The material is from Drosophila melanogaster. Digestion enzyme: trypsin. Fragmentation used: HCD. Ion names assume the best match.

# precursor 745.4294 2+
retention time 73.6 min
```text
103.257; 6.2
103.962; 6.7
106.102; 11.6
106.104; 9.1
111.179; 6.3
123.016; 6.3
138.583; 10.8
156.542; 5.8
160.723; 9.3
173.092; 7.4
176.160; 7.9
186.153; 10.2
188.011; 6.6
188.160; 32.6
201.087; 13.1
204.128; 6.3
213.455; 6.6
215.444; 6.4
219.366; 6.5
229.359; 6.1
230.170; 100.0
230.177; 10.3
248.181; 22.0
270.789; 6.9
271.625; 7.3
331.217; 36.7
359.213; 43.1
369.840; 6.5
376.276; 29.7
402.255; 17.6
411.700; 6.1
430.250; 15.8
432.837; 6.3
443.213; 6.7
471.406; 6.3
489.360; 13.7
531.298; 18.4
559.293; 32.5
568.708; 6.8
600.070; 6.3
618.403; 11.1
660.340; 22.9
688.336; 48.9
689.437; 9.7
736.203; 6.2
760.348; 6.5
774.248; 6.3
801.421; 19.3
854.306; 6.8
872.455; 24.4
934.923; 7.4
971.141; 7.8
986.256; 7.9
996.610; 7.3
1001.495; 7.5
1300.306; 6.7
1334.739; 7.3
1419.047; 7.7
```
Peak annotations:
- 376.276: y1 +K[+229.1629]
- 489.360: y2 +L
- 618.403: y3 +E
- 689.437: y4 +A
- 359.213: b1 +[+229.1629]-E
- 430.250: b2 +A
- 559.293: b3 +E
- 688.336: b4 +E
- 801.421: b5 +L
- 872.455: b6 +A
- 1001.495: b7 +E
- 331.217: a1
- 402.255: a2
- 531.298: a3
- 660.340: a4
- 173.092: int(AE-CO)
- 201.087: int(AE)
- 443.213: int(AEEL)
- 230.170: cleaved tag
Candidate peptides:
  [+229.1629]-EAEELAELK[+229.1629] (0.99)
Calculated monoisotopic mass: 1488.8441 Da
Bonds covered: 8 of 8
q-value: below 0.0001
Source protein: BcDNA.LD23634 (BcDNA.LD23634, Q9V3Y5)
Taxon: Drosophila melanogaster
Neutral mass: 1488.844 Da
Order not shown by the fragments: none